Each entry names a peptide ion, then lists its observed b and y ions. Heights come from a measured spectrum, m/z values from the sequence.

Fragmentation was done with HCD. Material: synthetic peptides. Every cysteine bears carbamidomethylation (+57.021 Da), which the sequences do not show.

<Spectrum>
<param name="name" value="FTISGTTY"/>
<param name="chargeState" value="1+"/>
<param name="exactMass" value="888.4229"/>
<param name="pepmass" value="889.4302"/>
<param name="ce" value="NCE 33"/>
<Mz>182.081 249.123 283.129 362.207 384.177 449.239 506.261 528.230 607.309 641.314</Mz>
<RelativeIntensity>20.0 94.0 100.0 11.0 9.0 29.0 13.0 17.0 9.0 8.0</RelativeIntensity>
<label>"y1+" "b2+" "y2+" "b3+" "y3+" "b4+" "b5+" "y5+" "b6+" "y6+"</label>
</Spectrum>

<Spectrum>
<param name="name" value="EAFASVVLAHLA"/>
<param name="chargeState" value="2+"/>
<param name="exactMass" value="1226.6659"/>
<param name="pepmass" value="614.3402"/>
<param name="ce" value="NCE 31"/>
<Mz>201.087 203.139 340.198 348.155 411.235 419.193 506.225 514.300 524.319 605.293 623.388 722.456 809.488 880.525 1027.594</Mz>
<RelativeIntensity>74.0 6.0 57.0 48.0 44.0 12.0 4.0 3.0 53.0 3.0 89.0 46.0 100.0 57.0 23.0</RelativeIntensity>
<label>"b2+" "y2+" "y3+" "b3+" "y4+" "b4+" "b5+" "y10++" "y5+" "b6+" "y6+" "y7+" "y8+" "y9+" "y10+"</label>
</Spectrum>

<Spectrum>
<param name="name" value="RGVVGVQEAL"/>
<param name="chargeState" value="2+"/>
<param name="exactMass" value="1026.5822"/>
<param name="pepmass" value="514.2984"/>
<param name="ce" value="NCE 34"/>
<Mz>132.102 203.139 235.148 284.682 313.198 332.182 348.711 412.267 413.233 469.288 568.357 696.415 825.458 896.495</Mz>
<RelativeIntensity>44.0 33.0 2.0 23.0 7.0 2.0 15.0 20.0 15.0 57.0 100.0 65.0 61.0 16.0</RelativeIntensity>
<label>"y1+" "y2+" "b5++" "b6++" "b3+" "y3+" "b7++" "b4+" "b8++" "b5+" "b6+" "b7+" "b8+" "b9+"</label>
</Spectrum>

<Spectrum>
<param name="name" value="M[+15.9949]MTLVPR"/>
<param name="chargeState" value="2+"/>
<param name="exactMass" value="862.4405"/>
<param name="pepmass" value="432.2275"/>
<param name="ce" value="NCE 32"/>
<Mz>175.119 272.172 279.083 371.240 380.131 484.324 585.372 716.412</Mz>
<RelativeIntensity>14.0 55.0 26.0 30.0 8.0 53.0 100.0 20.0</RelativeIntensity>
<label>"y1+" "y2+" "b2+" "y3+" "b3+" "y4+" "y5+" "y6+"</label>
</Spectrum>

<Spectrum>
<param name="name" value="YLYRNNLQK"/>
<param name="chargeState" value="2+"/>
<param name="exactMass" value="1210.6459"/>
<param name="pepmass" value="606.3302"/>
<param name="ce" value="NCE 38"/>
<Mz>147.113 275.171 277.155 388.255 412.706 440.218 468.257 469.248 524.799 596.319 616.341 710.362 772.442 824.405 935.506 937.489 1048.590 1065.548</Mz>
<RelativeIntensity>24.0 6.0 17.0 2.0 7.0 2.0 2.0 2.0 3.0 12.0 6.0 13.0 4.0 100.0 28.0 29.0 9.0 13.0</RelativeIntensity>
<label>"y1+" "y2+" "b2+" "y3+" "b6++" "b3+" "y7++" "b7++" "y8++" "b4+" "y5+" "b5+" "y6+" "b6+" "y7+" "b7+" "y8+" "b8+"</label>
</Spectrum>

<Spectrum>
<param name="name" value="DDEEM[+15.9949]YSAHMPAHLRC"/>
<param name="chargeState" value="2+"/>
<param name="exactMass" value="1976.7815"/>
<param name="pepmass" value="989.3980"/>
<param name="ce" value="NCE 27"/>
<Mz>335.150 448.234 489.146 585.293 636.182 671.811 745.328 753.382 799.245 809.850 874.371 884.423 900.377 931.885 1021.482 1092.519 1094.373 1179.551 1225.414 1342.614</Mz>
<RelativeIntensity>10.0 11.0 6.0 11.0 10.0 7.0 17.0 100.0 6.0 9.0 28.0 35.0 29.0 18.0 28.0 10.0 25.0 18.0 34.0 9.0</RelativeIntensity>
<label>"y2+" "y3+" "b4+" "y4+" "b5+" "y11++" "y12++" "y6+" "b6+" "y13++" "y14++" "y7+" "b15++" "y15++" "y8+" "y9+" "b9+" "y10+" "b10+" "y11+"</label>
</Spectrum>

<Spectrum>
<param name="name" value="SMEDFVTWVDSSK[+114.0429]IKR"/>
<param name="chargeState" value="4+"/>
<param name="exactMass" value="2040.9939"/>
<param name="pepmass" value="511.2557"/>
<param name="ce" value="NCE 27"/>
<Mz>175.119 219.080 303.214 348.122 349.537 373.238 411.563 416.298 416.754 445.246 463.149 474.267 523.801 610.218 616.841 667.365 709.286 716.899 745.468 790.433 810.334 832.500 847.947 947.527 996.413 1046.595</Mz>
<RelativeIntensity>5.0 10.0 3.0 3.0 4.0 3.0 8.0 2.0 21.0 7.0 12.0 67.0 100.0 25.0 77.0 83.0 10.0 7.0 3.0 4.0 5.0 6.0 2.0 12.0 1.0 7.0</RelativeIntensity>
<label>"y1+" "b2+" "y2+" "b3+" "y8+++" "y5++" "y9+++" "y3+" "y6++" "y10+++" "b4+" "y7++" "y8++" "b5+" "y9++" "y10++" "b6+" "y11++" "y5+" "y12++" "b7+" "y6+" "y13++" "y7+" "b8+" "y8+"</label>
</Spectrum>

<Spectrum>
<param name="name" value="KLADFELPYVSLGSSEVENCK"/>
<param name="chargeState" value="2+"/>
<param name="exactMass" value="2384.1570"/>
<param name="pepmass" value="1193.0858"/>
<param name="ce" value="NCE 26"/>
<Mz>307.143 421.186 428.250 550.229 575.319 649.297 704.361 817.445 865.372 914.498 952.404 1009.425 1077.562 1120.033 1122.510 1129.038 1176.630 1209.542 1263.662 1308.610 1376.746 1471.673 1568.726 1681.810 1835.943 1957.921</Mz>
<RelativeIntensity>9.0 13.0 23.0 14.0 7.0 7.0 20.0 92.0 7.0 5.0 7.0 24.0 12.0 9.0 8.0 9.0 29.0 35.0 5.0 12.0 6.0 6.0 100.0 13.0 5.0 12.0</RelativeIntensity>
<label>"y2+" "y3+" "b4+" "y4+" "b5+" "y5+" "b6+" "b7+" "y7+" "b8+" "y8+" "y9+" "b9+" "b20++" "y10+" "y20++" "b10+" "y11+" "b11+" "y12+" "b12+" "y13+" "y14+" "y15+" "b17+" "y17+"</label>
</Spectrum>

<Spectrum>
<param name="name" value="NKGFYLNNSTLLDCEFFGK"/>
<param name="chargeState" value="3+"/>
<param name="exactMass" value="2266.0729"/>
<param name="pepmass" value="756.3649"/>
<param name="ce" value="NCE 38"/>
<Mz>147.113 204.134 243.145 300.167 351.203 362.195 394.176 447.235 476.238 498.271 610.298 627.314 723.382 787.344 837.425 902.371 951.468 1015.455 1128.539 1139.548 1229.587</Mz>
<RelativeIntensity>37.0 75.0 26.0 11.0 100.0 5.0 8.0 24.0 6.0 67.0 43.0 20.0 35.0 54.0 33.0 70.0 11.0 50.0 20.0 8.0 8.0</RelativeIntensity>
<label>"y1+" "y2+" "b2+" "b3+" "y3+" "b6++" "y6++" "b4+" "b8++" "y4+" "b5+" "y5+" "b6+" "y6+" "b7+" "y7+" "b8+" "y8+" "y9+" "b10+" "y10+"</label>
</Spectrum>

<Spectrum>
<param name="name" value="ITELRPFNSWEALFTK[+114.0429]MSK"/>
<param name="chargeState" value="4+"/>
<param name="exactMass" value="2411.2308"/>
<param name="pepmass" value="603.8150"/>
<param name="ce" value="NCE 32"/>
<Mz>147.113 215.139 234.145 344.182 354.689 365.185 428.223 484.765 529.785 607.323 622.825 687.346 708.371 722.865 855.439 968.523 971.531 1039.560 1058.563 1168.603 1244.642 1444.722</Mz>
<RelativeIntensity>19.0 28.0 15.0 6.0 5.0 18.0 18.0 7.0 5.0 32.0 10.0 38.0 75.0 18.0 100.0 39.0 11.0 37.0 17.0 14.0 11.0 11.0</RelativeIntensity>
<label>"y1+" "b2+" "y2+" "b3+" "y5++" "y3+" "y6++" "y7++" "b9++" "y4+" "b10++" "b11++" "y5+" "b12++" "y6+" "y7+" "b8+" "y8+" "b9+" "y9+" "b10+" "b12+"</label>
</Spectrum>

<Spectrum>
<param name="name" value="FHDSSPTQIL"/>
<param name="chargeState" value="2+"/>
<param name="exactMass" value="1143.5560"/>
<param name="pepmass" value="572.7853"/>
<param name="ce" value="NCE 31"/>
<Mz>132.102 245.186 285.135 336.143 386.667 400.162 450.696 574.226 772.326 900.385 1013.469</Mz>
<RelativeIntensity>16.0 40.0 18.0 13.0 12.0 12.0 8.0 64.0 15.0 100.0 9.0</RelativeIntensity>
<label>"y1+" "y2+" "b2+" "b6++" "b7++" "b3+" "b8++" "b5+" "b7+" "b8+" "b9+"</label>
</Spectrum>

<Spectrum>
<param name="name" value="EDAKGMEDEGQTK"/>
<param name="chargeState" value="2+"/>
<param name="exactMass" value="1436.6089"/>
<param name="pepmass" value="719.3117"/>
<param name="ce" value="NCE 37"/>
<Mz>147.113 245.077 248.160 316.114 376.219 433.241 444.209 501.230 561.758 562.283 597.277 632.271 654.790 677.310 761.313 806.353 876.340 937.393 994.415 1005.383 1062.404 1122.510</Mz>
<RelativeIntensity>20.0 37.0 41.0 6.0 4.0 35.0 4.0 8.0 19.0 34.0 9.0 7.0 3.0 17.0 5.0 18.0 5.0 18.0 100.0 3.0 2.0 11.0</RelativeIntensity>
<label>"y1+" "b2+" "y2+" "b3+" "y3+" "y4+" "b4+" "b5+" "y10++" "y5+" "y11++" "b6+" "y12++" "y6+" "b7+" "y7+" "b8+" "y8+" "y9+" "b9+" "b10+" "y10+"</label>
</Spectrum>

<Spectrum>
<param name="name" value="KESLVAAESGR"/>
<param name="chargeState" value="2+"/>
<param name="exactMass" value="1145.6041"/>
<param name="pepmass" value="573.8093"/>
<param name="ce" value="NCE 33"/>
<Mz>175.119 232.140 258.145 319.172 345.177 448.215 458.261 519.252 557.329 590.289 628.366 689.358 699.404 802.442 828.446 889.474 1018.516</Mz>
<RelativeIntensity>5.0 2.0 21.0 17.0 7.0 8.0 9.0 29.0 16.0 93.0 4.0 60.0 2.0 24.0 4.0 100.0 54.0</RelativeIntensity>
<label>"y1+" "y2+" "b2+" "y3+" "b3+" "y4+" "b4+" "y5+" "b5+" "y6+" "b6+" "y7+" "b7+" "y8+" "b8+" "y9+" "y10+"</label>
</Spectrum>

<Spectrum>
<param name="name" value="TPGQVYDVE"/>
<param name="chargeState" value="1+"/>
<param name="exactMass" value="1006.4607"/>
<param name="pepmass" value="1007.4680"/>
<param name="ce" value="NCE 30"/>
<Mz>199.108 247.129 256.129 384.188 483.256 525.219 646.320 761.346 860.415 906.420</Mz>
<RelativeIntensity>14.0 10.0 7.0 100.0 61.0 4.0 13.0 49.0 16.0 12.0</RelativeIntensity>
<label>"b2+" "y2+" "b3+" "b4+" "b5+" "y4+" "b6+" "b7+" "b8+" "y8+"</label>
</Spectrum>